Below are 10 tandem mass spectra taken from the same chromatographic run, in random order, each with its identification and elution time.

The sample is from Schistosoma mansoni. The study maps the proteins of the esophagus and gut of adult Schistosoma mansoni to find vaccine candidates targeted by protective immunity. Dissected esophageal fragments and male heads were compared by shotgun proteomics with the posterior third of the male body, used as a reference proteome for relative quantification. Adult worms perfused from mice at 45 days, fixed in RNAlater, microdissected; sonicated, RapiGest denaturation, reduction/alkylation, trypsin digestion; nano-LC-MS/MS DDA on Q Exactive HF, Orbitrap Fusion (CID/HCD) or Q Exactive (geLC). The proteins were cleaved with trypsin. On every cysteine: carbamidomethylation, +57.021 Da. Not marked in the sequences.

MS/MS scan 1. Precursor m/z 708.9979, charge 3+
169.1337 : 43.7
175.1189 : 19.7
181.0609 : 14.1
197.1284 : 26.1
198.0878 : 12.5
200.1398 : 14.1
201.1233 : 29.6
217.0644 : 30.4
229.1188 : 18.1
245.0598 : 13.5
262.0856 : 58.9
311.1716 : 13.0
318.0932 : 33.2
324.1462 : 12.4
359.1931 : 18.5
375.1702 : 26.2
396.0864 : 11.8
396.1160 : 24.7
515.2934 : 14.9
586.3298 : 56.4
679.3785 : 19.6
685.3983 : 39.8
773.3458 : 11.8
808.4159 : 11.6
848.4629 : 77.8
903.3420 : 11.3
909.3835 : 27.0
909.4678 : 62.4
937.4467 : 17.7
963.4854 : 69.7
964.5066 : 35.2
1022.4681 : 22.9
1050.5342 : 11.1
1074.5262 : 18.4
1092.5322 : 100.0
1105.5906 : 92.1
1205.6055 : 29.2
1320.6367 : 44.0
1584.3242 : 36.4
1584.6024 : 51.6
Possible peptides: {"M(+15.99)NLSDDIDLEDYVARPDK": "99%"}
Peak assignments:
1092.53  y9
848.46  y7
963.49  y8
262.09  b2
586.33  y5
1320.64  y11
685.40  y6
318.09  internal-SDD
201.12  internal-LS
1205.61  y10
375.17  b3
359.19  y3
1074.53  y9-H2O
229.12  internal-DI
515.29  y4
245.06  b2-NH3
311.17  b3-CH4SO
198.09  b2-CH4SO
903.34  b8-NH3
Probably mixed in: WHAPSDTGGLPVTEYVIER, charge 3, m/z 709.69; its peaks: y1 175.12, b2 324.15, y5 679.38, y6 808.42, b9 909.38, y7 909.47, b10 1022.47, y9 1105.59
tR = 55.9 min

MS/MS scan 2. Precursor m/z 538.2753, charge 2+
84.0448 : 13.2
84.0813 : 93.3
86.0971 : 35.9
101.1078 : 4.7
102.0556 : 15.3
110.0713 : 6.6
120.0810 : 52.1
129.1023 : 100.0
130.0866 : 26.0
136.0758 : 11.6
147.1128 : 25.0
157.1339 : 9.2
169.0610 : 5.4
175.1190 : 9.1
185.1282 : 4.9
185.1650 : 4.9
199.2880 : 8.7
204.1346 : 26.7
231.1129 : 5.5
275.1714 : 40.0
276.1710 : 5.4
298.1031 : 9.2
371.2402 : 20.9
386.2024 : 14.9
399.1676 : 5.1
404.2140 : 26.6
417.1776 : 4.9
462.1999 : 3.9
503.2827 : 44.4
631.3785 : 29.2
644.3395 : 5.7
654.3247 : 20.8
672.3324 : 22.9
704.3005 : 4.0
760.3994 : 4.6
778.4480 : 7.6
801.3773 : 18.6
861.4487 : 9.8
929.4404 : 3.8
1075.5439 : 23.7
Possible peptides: {"(-17.03)-QGEFKVEAGK": "99%"}
Peak assignments:
129.10  y1-H2O
84.08  Imm-K-NH3
120.08  Imm-F
503.28  y5
275.17  y3
631.38  y6
204.13  y2
404.21  y4
130.09  y1-NH3
147.11  y1
1075.54  precursor
672.33  b6
654.32  b6-H2O
801.38  b7
102.06  Imm-E
386.20  y4-H2O
84.04  a1
298.10  b3
778.45  y7
644.34  a6
276.17  internal-FK
169.06  b2
101.11  Imm-K
929.44  b9
tR = 33.4 min

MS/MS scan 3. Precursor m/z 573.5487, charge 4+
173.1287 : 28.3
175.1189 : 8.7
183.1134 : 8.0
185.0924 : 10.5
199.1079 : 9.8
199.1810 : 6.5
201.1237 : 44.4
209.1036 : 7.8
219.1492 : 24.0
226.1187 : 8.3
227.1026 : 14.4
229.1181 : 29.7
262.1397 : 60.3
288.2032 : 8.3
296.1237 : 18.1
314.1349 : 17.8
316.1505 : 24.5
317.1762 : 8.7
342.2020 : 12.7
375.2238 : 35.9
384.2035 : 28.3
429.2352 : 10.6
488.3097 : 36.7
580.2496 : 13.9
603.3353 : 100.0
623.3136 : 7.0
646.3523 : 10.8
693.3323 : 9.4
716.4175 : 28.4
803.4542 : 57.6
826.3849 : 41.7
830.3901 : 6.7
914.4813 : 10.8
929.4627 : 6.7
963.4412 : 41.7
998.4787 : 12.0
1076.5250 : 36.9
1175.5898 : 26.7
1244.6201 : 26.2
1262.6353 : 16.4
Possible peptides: {"FVHAENQHLVSPESLDLLDK": "99%"}
Peak assignments:
603.34  y5
262.14  y2
803.45  y7
201.12  internal-SL
826.38  b7
963.44  b8
1076.53  b9
488.31  y4
375.22  y3
229.12  internal-LD
716.42  y6
173.13  internal-SL-CO
384.20  b3
1175.59  b10
1244.62  b11-H2O
316.15  internal-SLD
219.15  a2
296.12  internal-SPE-H2O
314.13  internal-SPE
1262.64  b11
227.10  internal-PE
342.20  internal-LDL
914.48  y8-H2O
429.24  internal-SLDL
185.09  internal-SP
199.11  internal-PE-CO
183.11  internal-SL-H2O
209.10  internal-HA
623.31  b11-NH3^2
tR = 52.5 min

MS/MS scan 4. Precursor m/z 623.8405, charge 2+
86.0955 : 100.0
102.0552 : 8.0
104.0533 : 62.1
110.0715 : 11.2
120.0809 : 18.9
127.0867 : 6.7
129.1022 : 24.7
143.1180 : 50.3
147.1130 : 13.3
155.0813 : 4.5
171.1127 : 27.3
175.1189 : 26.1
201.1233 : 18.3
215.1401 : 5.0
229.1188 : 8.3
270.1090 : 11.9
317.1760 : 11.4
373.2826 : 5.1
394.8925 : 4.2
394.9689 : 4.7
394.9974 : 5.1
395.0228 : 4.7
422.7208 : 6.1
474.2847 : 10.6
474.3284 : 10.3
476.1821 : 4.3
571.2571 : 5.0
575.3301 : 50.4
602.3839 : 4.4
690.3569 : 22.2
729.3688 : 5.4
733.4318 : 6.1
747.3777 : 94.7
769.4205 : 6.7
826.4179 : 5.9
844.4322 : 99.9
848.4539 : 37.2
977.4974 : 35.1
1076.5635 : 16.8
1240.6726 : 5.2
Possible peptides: {"GIVEDMQTLIK": "99%"}
Peak assignments:
86.10  Imm-L/I
104.05  Imm-M
143.12  a2
848.45  y7
977.50  y8
171.11  b2
129.10  y1-H2O
201.12  internal-VE-CO
1076.56  y9
147.11  y1
474.33  y4
229.12  internal-VE
102.06  Imm-E
733.43  y6
373.28  y3
215.14  internal-TL
602.38  y5
476.18  internal-DMQT
tR = 65.5 min

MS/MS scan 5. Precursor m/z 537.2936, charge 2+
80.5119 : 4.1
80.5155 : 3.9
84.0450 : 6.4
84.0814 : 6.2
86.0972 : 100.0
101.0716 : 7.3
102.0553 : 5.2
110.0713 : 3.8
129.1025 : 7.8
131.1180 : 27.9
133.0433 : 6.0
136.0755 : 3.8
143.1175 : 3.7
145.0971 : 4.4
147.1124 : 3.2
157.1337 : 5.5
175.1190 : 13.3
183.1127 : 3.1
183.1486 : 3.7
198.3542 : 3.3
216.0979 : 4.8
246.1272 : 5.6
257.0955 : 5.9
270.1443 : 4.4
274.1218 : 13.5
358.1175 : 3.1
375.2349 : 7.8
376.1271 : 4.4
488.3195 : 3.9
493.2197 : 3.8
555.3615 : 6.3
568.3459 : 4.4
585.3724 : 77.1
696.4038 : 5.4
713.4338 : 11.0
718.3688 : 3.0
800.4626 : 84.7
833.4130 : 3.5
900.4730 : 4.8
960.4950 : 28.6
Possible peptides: {"ICSQPISIR": "99%"}
Peak assignments:
86.10  Imm-L/I
800.46  y7
585.37  y5
960.50  y8
274.12  b2
175.12  y1
713.43  y6
375.23  y3
101.07  Imm-Q
84.05  Imm-Q-NH3
133.04  Imm-C(cam)
246.13  a2
696.40  y6-NH3
216.10  internal-SQ
376.13  internal-CSQ
568.35  y5-NH3
488.32  y4
358.12  internal-CSQ-H2O
tR = 35.2 min

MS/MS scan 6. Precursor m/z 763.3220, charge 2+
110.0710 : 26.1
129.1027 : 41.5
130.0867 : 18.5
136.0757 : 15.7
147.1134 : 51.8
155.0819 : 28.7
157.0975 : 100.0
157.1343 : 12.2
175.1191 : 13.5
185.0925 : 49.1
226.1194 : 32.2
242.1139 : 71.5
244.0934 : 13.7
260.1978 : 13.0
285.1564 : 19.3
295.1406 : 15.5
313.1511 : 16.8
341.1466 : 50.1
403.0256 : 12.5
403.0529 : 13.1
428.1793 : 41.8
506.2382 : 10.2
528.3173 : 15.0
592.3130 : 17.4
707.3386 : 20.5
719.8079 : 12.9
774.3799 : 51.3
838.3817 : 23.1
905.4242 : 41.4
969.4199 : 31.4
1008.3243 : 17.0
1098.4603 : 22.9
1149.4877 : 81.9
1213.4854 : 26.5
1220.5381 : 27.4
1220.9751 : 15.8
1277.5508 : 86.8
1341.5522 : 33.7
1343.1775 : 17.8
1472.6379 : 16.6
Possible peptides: {"SPGADEMMDNM(+15.99)ALK": "99%"}
Peak assignments:
157.10  a2
1277.55  y12-CH4SO
1149.49  y10-CH4SO
242.11  b3
147.11  y1
774.38  y7-CH4SO
341.15  internal-PGAD
185.09  b2
428.18  b5
129.10  y1-H2O
905.42  y8-CH4SO
1341.55  y12
226.12  internal-PGA
969.42  y8
155.08  internal-PG
1220.54  y11-CH4SO
1213.49  y10
838.38  y7
1098.46  y9
707.34  y6
285.16  a4
130.09  y1-NH3
592.31  y5
313.15  b4
295.14  b4-H2O
528.32  y5-CH4SO
244.09  internal-GAD
260.20  y2
719.81  y13^2
tR = 38.9 min

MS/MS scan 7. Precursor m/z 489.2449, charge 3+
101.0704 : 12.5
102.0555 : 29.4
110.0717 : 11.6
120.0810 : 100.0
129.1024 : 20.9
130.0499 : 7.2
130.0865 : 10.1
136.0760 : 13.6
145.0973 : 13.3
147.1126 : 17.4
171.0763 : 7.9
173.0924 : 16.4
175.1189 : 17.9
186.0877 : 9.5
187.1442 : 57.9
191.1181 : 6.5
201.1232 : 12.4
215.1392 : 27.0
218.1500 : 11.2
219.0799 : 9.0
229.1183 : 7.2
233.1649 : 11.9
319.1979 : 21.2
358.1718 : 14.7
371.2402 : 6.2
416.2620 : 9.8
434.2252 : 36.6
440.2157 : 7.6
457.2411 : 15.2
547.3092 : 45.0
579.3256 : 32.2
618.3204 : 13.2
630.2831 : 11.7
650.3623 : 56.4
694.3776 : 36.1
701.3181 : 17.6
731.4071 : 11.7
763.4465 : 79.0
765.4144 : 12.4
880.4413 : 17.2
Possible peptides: {"TAANVEDAFIDTAK": "99%"}
Peak assignments:
120.08  Imm-F
547.31  y5
434.23  y4
694.38  y6
102.06  Imm-E
319.20  y3
129.10  y1-H2O
147.11  y1
880.44  y8
173.09  b2
457.24  b5
358.17  b4
145.10  a2
201.12  y2-NH3
765.41  y7
218.15  y2
130.09  y1-NH3
186.09  internal-AN
440.22  b5-NH3
229.12  internal-VE
Probably mixed in: TLLAYVAAR, charge 2, m/z 489.29; its peaks: y1 175.12, b2 215.14, y4 416.26, y5 579.33, y6 650.36, y7 763.45
tR = 49.1 min

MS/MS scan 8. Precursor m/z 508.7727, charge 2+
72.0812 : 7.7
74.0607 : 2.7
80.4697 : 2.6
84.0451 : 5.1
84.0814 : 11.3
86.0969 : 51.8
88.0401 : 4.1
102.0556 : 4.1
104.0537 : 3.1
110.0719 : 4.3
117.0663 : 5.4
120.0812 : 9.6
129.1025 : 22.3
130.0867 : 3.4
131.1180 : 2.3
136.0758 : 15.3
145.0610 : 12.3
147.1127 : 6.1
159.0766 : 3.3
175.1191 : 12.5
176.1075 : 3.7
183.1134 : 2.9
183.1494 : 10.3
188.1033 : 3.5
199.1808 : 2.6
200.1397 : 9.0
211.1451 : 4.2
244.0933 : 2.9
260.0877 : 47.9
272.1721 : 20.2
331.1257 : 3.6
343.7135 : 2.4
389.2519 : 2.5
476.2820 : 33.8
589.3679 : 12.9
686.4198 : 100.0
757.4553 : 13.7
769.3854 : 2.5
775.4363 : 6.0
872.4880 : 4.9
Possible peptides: {"SGDAPISLTR": "99%"}
Peak assignments:
686.42  y6
86.10  Imm-L/I
260.09  b3
476.28  y4
757.46  y7
589.37  y5
175.12  y1
145.06  b2
183.15  internal-PI-CO
117.07  a2
872.49  y8
211.15  internal-PI
88.04  Imm-D
331.13  b4
244.09  internal-GDA
74.06  Imm-T
389.25  y3
343.71  y6^2
tR = 35.1 min

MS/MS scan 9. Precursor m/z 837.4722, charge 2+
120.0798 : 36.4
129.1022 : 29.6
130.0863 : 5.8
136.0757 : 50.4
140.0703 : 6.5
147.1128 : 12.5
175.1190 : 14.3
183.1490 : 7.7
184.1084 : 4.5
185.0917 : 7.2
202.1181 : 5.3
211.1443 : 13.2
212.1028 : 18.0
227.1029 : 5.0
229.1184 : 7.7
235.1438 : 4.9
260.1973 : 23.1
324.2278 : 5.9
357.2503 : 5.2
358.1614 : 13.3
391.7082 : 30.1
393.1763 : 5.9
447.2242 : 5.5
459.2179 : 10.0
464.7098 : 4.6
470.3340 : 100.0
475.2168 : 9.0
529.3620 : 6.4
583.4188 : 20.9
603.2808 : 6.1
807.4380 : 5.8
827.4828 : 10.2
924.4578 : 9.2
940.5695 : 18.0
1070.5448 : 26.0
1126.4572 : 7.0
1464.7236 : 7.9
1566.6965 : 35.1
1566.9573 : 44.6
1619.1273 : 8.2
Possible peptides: {"QTYVELLEDIPLLK": "99%"}
Peak assignments:
470.33  y4
136.08  Imm-Y
129.10  y1-H2O
260.20  y2
583.42  y5
940.57  y8
212.10  b2-H2O
358.16  internal-LED
211.14  internal-IP
147.11  y1
827.48  y7
475.22  b4-NH3
183.15  internal-IP-CO
229.12  internal-VE
603.28  b5-H2O
324.23  internal-IPL
393.18  b3
130.09  y1-NH3
202.12  a2
tR = 82.5 min

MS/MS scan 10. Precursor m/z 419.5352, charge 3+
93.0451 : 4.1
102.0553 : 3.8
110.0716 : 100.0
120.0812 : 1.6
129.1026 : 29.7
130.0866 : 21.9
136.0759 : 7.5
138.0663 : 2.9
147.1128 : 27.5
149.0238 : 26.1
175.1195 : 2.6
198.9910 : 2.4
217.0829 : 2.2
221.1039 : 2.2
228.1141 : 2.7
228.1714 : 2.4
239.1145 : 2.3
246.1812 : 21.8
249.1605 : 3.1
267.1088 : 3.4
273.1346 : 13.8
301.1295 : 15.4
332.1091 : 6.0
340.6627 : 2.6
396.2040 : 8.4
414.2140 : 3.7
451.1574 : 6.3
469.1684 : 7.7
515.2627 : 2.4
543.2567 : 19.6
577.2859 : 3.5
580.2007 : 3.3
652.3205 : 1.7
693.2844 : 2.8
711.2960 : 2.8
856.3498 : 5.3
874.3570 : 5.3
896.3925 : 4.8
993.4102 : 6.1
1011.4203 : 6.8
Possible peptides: {"HYLEHTDDVK": "99%"}
Peak assignments:
110.07  Imm-H
129.10  y1-H2O
147.11  y1
130.09  y1-NH3
246.18  y2
543.26  b4
301.13  b2
273.13  a2
396.20  b3-H2O
469.17  internal-HTDD
136.08  Imm-Y
1011.42  b8
993.41  b8-H2O
332.11  internal-TDD
896.39  b7
102.06  Imm-E
414.21  b3
577.29  y5
267.11  internal-EH
340.66  b5^2
228.17  y2-H2O
515.26  a4
239.11  internal-HT
217.08  internal-TD
221.10  internal-HT-H2O
tR = 21.4 min